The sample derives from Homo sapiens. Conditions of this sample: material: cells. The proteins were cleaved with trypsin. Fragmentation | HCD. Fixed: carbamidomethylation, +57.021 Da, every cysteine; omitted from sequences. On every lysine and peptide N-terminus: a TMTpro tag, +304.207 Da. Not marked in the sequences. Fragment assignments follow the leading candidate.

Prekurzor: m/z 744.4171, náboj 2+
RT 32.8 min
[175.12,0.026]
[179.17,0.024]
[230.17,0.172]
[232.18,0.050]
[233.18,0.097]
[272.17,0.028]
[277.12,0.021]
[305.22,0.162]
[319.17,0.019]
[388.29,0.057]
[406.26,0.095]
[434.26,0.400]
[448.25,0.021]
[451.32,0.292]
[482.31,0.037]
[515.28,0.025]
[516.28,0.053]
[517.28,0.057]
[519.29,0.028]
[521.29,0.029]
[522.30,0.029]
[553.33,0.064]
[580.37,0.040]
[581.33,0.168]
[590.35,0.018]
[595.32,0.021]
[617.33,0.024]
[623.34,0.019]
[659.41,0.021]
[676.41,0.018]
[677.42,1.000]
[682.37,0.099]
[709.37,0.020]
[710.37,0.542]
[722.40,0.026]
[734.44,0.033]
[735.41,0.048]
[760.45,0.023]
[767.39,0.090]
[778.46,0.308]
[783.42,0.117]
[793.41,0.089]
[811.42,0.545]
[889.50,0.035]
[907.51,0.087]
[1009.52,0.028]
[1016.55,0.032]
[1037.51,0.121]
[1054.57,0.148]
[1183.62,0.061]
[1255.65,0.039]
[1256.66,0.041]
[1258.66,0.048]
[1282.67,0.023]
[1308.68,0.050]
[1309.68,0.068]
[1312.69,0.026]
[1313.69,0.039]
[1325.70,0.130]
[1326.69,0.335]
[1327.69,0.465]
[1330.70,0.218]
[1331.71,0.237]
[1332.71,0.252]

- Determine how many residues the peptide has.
  Its length is 7 residues.

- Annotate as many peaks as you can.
  277.12  internal-FE
305.22  intact tag
406.26  a1
434.26  b1
451.32  y1
553.33  a2
580.37  y2
581.33  b2
659.41  y3-18
677.42  y3
682.37  a3
710.37  b3
735.41  parent-18^2
760.45  y4-18
778.46  y4
783.42  a4
793.41  b4-18
811.42  b4
889.50  y5-18
907.51  y5
1009.52  a6
1037.51  b6
1054.57  y6

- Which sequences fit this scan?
  EFETPEK (0.99)

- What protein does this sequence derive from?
  Nucleolar protein 58 (NOP58, Q9Y2X3), residues 31 to 37.

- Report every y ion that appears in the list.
  y1, y2, y3, y4, y5 and y6.

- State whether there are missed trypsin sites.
  Missed sites: 0.

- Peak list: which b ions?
  b1, b2, b3, b4 and b6.